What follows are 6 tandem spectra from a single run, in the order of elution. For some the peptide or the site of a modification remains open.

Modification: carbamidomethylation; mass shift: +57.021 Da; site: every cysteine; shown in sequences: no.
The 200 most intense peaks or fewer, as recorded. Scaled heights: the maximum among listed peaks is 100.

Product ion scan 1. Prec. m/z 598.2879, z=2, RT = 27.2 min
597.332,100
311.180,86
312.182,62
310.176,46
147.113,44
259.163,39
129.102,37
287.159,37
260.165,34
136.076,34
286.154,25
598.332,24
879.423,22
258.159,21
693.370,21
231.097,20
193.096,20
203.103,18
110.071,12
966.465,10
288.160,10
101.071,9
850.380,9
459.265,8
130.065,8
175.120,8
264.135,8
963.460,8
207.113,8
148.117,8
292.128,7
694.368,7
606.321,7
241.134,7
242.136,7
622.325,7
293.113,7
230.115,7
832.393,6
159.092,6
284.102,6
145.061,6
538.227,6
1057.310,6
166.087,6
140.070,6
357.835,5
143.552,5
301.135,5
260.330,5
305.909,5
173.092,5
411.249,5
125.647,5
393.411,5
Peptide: GATSGEAYINGR
Confidence: 0.99
Other candidates: nothing close
Elemental formula: C49H78N16O19
Bond coverage: 7 of 11
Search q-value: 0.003
Fragment ions:
136.076 → Y immonium
879.423 → y8
693.370 → y6
966.465 → y9
101.071 → a2
850.380 → b9
459.265 → y4
175.120 → y1
694.368 → y6 iso1
622.325 → y5
230.115 → b3
832.393 → b9-18

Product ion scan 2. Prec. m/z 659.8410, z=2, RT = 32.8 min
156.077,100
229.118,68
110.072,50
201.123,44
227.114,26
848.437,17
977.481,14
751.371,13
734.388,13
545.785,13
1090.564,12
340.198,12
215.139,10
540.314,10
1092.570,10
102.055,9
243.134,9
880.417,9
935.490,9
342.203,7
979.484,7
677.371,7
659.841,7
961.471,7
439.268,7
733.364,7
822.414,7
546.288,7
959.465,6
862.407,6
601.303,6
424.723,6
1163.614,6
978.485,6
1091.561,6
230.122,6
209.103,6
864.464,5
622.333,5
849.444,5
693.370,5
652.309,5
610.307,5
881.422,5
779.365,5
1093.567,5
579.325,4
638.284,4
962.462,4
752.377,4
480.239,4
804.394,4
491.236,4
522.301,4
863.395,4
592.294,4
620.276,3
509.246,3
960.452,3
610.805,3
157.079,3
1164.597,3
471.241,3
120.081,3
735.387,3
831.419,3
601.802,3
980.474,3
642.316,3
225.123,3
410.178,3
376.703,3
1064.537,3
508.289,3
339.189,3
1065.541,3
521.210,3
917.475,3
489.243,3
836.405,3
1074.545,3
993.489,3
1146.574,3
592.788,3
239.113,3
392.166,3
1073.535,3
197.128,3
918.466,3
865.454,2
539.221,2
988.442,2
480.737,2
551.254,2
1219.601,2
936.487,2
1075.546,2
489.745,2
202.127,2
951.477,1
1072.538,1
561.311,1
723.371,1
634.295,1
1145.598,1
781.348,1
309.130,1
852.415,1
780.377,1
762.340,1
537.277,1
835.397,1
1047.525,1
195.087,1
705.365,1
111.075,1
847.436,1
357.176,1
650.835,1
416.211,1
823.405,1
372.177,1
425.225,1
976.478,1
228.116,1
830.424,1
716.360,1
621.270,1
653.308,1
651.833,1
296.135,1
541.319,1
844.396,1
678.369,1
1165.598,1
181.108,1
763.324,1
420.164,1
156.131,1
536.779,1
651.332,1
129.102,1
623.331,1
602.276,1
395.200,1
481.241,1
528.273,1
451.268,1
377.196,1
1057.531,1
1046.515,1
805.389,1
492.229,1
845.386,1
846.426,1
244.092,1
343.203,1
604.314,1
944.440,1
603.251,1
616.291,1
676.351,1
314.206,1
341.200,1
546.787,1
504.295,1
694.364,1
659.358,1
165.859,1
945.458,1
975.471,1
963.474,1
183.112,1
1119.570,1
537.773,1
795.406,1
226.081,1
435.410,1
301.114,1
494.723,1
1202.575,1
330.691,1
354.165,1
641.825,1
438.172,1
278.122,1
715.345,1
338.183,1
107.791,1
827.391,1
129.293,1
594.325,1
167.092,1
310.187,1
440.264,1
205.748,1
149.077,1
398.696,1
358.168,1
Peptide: VELENGHTVLAH
Confidence: 0.99
Other candidates: nothing close
Elemental formula: C57H91N17O19
Bond coverage: 11 of 11
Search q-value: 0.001
Fragment ions:
156.077 → y1
229.118 → b2
110.072 → H immonium
201.123 → a2
227.114 → y2
848.437 → y8
977.481 → y9
751.371 → a7
734.388 → y7
545.785 → y10(2+)
1090.564 → y10
340.198 → y3
215.139 → internal EL-28
540.314 → y5
1092.570 → b10
102.055 → E immonium
243.134 → internal EL
880.417 → b8
342.203 → b3
979.484 → b9
677.371 → y6
659.841 → precursor(2+)
961.471 → b9-18
439.268 → y4
546.288 → y10(2+) iso1
959.465 → y9-18
862.407 → b8-18
601.303 → y11-18(2+)
424.723 → y8(2+)
1163.614 → b11
978.485 → y9 iso1
1091.561 → y10 iso1
230.122 → b2 iso1
209.103 → y2-18
849.444 → y8 iso1
610.307 → y11(2+)
881.422 → b8 iso1
779.365 → b7
1093.567 → b10 iso1
962.462 → b9-17
752.377 → a7 iso1
480.239 → y9-18(2+)
522.301 → y5-18
863.395 → b8-17
960.452 → y9-17
610.805 → y11(2+) iso1
157.079 → y1 iso1
471.241 → b4
735.387 → y7 iso1
831.419 → y8-17
601.802 → y11-18(2+) iso1
642.316 → b6
225.123 → internal EL-18
410.178 → internal NGHT
339.189 → y6(2+)
489.243 → y9(2+)
1074.545 → y10-17 iso1
1146.574 → b11-17
239.113 → internal HT
1073.535 → y10-17
480.737 → y9-18(2+) iso1
1219.601 → y11
1075.546 → y10-17 iso2
489.745 → y9(2+) iso1
202.127 → a2 iso1
1145.598 → b11-18
309.130 → internal NGH
852.415 → a8
762.340 → b7-17
537.277 → y10-17(2+)
195.087 → internal GH
111.075 → H immonium iso1
357.176 → internal LEN
650.835 → precursor-18(2+)
416.211 → y8-17(2+)
372.177 → internal ELE
425.225 → y8(2+) iso1
228.116 → y2 iso1
830.424 → y8-18
651.833 → precursor-18(2+) iso2
296.135 → internal GHT
541.319 → y5 iso1
678.369 → y6 iso1
536.779 → y10-18(2+)
651.332 → precursor-18(2+) iso1
481.241 → y9-18(2+) iso2
451.268 → internal HTVL
244.092 → internal EN
314.206 → a3
341.200 → y3 iso1
546.787 → y10(2+) iso2
963.474 → b9-17 iso1
226.081 → internal EN-18
301.114 → internal ENG
1202.575 → y11-17
354.165 → internal ELE-18
438.172 → internal ENGH
338.183 → internal HTV
167.092 → internal GH-28

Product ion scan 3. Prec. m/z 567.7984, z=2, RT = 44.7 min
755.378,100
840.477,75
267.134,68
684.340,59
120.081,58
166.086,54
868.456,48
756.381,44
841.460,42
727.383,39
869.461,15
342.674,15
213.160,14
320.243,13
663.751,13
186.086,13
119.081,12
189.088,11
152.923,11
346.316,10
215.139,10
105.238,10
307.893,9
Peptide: RPTGSNAAITF
Confidence: 0.85
Other candidates: nothing close
Elemental formula: C49H79N15O16
Bond coverage: 4 of 10
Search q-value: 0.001
Fragment ions:
755.378 → b8
267.134 → y2
684.340 → b7
120.081 → F immonium
166.086 → y1
868.456 → b9
756.381 → b8 iso1
727.383 → a8
869.461 → b9 iso1
342.674 → b7(2+)
186.086 → internal NA
215.139 → internal IT

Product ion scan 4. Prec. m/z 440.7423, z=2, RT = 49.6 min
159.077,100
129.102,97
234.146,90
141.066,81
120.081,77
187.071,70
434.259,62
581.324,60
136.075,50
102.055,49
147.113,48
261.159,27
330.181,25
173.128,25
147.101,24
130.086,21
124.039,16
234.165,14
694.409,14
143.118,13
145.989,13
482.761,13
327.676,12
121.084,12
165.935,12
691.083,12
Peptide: GELFSISK
Confidence: 0.99
Other candidates: nothing close
Elemental formula: C40H65N9O13
Bond coverage: 5 of 7
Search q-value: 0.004
Fragment ions:
159.077 → a2
129.102 → y1-18
234.146 → y2
120.081 → F immonium
187.071 → b2
434.259 → y4
581.324 → y5
102.055 → E immonium
147.113 → y1
261.159 → internal LF
130.086 → y1-17
694.409 → y6
121.084 → F immonium iso1

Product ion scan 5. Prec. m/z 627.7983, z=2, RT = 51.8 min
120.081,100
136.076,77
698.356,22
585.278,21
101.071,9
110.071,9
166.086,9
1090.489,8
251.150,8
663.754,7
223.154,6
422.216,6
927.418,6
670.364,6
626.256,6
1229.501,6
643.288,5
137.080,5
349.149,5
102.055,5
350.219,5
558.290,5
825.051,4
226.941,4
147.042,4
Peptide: YGQVHIYNNF
Confidence: 0.70
Other candidates: nothing close
Fragment ions:
120.081 → F immonium
136.076 → Y immonium
698.356 → b6
585.278 → b5
101.071 → Q immonium
110.071 → H immonium
166.086 → y1
251.150 → internal HI
223.154 → internal HI-28
422.216 → b7-18(2+)
670.364 → a6
137.080 → Y immonium iso1
349.149 → b3
350.219 → internal VHI

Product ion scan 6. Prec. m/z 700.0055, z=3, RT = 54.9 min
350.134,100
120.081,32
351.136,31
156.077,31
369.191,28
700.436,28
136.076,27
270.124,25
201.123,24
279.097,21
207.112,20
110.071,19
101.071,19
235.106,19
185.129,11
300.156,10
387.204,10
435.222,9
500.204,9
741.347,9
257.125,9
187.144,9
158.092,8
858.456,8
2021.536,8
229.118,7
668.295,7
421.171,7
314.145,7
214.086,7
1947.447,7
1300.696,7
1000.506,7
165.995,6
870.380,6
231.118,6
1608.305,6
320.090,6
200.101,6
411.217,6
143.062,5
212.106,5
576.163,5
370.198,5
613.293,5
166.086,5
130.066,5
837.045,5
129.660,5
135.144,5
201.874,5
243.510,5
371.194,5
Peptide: NAQDGISLIQTSEGALNETH
Confidence: 0.90
Other candidates: nothing close
Elemental formula: C86H140N26O35
Bond coverage: 7 of 19
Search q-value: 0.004
Fragment ions:
156.077 → y1
110.071 → H immonium
101.071 → Q immonium
500.204 → y4
741.347 → y7
257.125 → y2
158.092 → a2
668.295 → b7-18
314.145 → b3
870.380 → y8
613.293 → y5

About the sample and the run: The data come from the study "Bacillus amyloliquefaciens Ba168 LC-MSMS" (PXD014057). Sample origin: Bacillus amyloliquefaciens. The sample: strain: Ba168 (CGMCC 6462); material: culture supernatant proteins; medium: inorganic nitrogen medium (glucose, ammonium sulfate); time: 72 h; extract: ammonium sulfate precipitate, tryptic digest. The digesting enzyme was trypsin. Acquisition instrument: Q Exactive.